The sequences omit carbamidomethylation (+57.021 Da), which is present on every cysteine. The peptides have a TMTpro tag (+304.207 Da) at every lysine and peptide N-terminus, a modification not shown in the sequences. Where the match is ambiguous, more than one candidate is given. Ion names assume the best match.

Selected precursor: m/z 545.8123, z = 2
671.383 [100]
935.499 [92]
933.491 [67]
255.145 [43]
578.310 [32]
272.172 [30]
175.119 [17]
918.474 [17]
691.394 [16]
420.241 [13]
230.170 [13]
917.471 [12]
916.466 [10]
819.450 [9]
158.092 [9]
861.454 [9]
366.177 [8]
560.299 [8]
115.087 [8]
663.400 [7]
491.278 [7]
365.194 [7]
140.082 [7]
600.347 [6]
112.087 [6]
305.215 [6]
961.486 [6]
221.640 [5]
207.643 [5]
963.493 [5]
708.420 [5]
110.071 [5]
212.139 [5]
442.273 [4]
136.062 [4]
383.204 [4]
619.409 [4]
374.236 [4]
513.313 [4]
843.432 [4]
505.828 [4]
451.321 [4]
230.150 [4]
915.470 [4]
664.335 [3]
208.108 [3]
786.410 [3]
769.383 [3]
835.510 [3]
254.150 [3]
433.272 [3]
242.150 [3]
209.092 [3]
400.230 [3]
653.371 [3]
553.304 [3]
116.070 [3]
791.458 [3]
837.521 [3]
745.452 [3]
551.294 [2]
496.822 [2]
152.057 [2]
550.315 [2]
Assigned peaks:
y1	175.119
y2	272.172
y3	400.230
y4	513.313
y5	600.347
y6	671.383
b1	420.241
b2	491.278
b3	578.310
b4	691.394
b5	819.450
y1-NH3	158.092
y2-NH3	255.145
y3-NH3	383.204
y6-H2O	653.371
b3-H2O	560.299
a3	550.315
a4	663.400
a5	791.458
int LQ	242.150
imm R-NH3	112.087
cleaved tag	305.215
Hits:
  DASLQPR [0.99]
Modified residues: only the fixed ones; Theoretical neutral mass: 1089.6103 Da; Error: -0.2 ppm; Bond coverage: 6 of 6; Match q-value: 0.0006; Protein match: E3 ubiquitin-protein ligase RNF114 (RNF114, Q9Y508); Residues: 127-133; Taxon: Homo sapiens; Precursor neutral mass: 1089.610 Da

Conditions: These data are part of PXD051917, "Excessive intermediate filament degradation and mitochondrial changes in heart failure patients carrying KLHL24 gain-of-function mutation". The biological source of the sample is Homo sapiens. Digest: trypsin. For these measurements the instrument was Orbitrap Exploris 480 and fragmentation was done by HCD.